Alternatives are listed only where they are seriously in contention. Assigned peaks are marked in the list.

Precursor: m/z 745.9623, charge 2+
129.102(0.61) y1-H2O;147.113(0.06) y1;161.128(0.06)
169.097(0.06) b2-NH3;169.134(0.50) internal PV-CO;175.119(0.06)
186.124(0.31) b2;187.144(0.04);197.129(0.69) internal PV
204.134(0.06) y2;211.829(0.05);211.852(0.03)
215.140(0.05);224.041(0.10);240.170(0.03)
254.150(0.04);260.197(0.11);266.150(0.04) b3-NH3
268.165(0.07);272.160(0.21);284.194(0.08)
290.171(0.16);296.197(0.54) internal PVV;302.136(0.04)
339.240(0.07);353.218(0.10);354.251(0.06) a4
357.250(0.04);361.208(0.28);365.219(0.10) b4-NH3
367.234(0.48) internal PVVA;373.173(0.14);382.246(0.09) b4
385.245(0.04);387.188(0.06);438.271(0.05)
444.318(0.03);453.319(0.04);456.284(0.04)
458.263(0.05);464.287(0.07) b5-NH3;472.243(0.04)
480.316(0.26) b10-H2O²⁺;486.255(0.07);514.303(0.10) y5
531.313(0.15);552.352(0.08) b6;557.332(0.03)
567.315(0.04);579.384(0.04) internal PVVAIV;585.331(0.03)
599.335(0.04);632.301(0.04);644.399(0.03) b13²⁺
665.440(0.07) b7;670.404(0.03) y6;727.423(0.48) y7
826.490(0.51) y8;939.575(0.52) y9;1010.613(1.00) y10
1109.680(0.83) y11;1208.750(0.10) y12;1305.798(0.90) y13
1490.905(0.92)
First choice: GKPVVAIVGRPNVGK [99%]
Chemical formula: C67H119N21O17 | Calculated monoisotopic mass: 1489.9093 Da | Intensity explained: 72% | From protein: GTPase Der (der, P50743) | Protein positions: 2-16 | Organism: Bacillus subtilis | Measured neutral mass: 1489.910 Da | Order not shown by the fragments: G1-K2, P11-V13

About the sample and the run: The sample under study is from Bacillus subtilis subsp. subtilis str. 168. Sample conditions: strain: 168. Proteins were digested with trypsin. Data were collected on Q Exactive.